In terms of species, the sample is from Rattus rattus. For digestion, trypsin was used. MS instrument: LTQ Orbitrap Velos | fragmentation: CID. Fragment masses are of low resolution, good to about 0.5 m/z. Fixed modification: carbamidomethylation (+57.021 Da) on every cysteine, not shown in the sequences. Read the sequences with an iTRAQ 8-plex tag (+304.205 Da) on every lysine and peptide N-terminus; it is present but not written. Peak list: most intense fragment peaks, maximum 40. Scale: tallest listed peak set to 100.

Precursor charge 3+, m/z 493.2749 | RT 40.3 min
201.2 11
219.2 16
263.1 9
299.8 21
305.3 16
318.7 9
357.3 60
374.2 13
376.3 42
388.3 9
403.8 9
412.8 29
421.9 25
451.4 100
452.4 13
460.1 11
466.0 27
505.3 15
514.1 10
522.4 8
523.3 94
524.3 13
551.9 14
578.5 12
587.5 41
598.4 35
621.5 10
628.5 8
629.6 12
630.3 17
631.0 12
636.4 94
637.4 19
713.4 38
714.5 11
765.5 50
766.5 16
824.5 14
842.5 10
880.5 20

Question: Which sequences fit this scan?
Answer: AFLEDM[+15.9949]K
Confidence: 99%
Alternatives: none

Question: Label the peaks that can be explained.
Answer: 299.8 is y2++ | 357.3 is y3++ | 376.3 is b1 | 412.8 is y4-H2O++ | 421.9 is y4++ | 451.4 is y1 | 452.4 is y1 isotope | 505.3 is b6-H2O++ or b2-H2O | 523.3 is b2 | 524.3 is b2 isotope | 551.9 is y6++ | 598.4 is y2 | 636.4 is b3 | 637.4 is b3 isotope | 713.4 is y3 | 714.5 is y3 isotope | 765.5 is b4 | 766.5 is b4 isotope | 842.5 is y4 | 880.5 is b5

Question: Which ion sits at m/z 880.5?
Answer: At m/z 880.5: b5, corresponding to the first 5 residues (AFLED), charge 1+.

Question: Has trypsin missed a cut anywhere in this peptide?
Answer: Zero.

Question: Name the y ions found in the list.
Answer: y1, y2, y3, y4 and y6.

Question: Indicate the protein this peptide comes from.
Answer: THUMP domain containing 1 (AABR07005588.1, A0ABK0LET2, Rattus norvegicus), residues 171 to 177 (not unique: other genes encoding it, 1).